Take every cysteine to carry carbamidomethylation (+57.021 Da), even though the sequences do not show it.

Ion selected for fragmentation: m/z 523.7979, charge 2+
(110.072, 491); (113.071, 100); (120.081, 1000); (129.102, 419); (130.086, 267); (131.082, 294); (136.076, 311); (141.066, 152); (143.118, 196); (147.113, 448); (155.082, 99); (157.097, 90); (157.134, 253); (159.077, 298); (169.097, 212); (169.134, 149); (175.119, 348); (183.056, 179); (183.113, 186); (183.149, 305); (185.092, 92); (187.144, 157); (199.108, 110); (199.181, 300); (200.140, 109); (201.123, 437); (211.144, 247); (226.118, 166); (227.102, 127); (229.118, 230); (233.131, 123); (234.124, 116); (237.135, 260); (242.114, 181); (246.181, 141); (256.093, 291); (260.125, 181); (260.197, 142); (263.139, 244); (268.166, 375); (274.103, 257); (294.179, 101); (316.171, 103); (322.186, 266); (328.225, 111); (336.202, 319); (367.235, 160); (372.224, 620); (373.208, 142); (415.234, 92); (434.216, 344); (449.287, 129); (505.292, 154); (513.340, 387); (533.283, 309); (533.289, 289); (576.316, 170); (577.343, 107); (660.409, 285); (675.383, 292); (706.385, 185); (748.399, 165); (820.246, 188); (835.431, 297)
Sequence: ASDLFPAVVK
Confidence: secure, 99%
Alternatives: none
Elemental formula: C49H79N11O14 | Bond coverage: 6 of 9 | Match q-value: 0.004 | Measured neutral mass: 1045.581 Da
Interpreted peaks: 120.081 is Imm-F, 129.102 is y1-H2O, 130.086 is y1-NH3, 131.082 is a2, 141.066 is b2-H2O, 147.113 is y1, 159.077 is b2, 246.181 is y2, 256.093 is b3-H2O, 268.166 is internal PAV, 274.103 is b3, 328.225 is y3-NH3, 367.235 is internal PAVV, 415.234 is internal FPAV, 513.340 is y5, 660.409 is y6

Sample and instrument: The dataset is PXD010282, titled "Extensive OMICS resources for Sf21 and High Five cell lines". Organisms in this study: Spodoptera frugiperda and Trichoplusia ni. Sample conditions: strain: Sf21; material: cells; extract: tryptic peptides, high pH reversed-phase prefractionated; method: MaxQuant Andromeda peak list, HCD FTMS. Digestion: trypsin. Peaks come from MaxQuant's processed lists, in which most multiply charged fragments are given as 1+.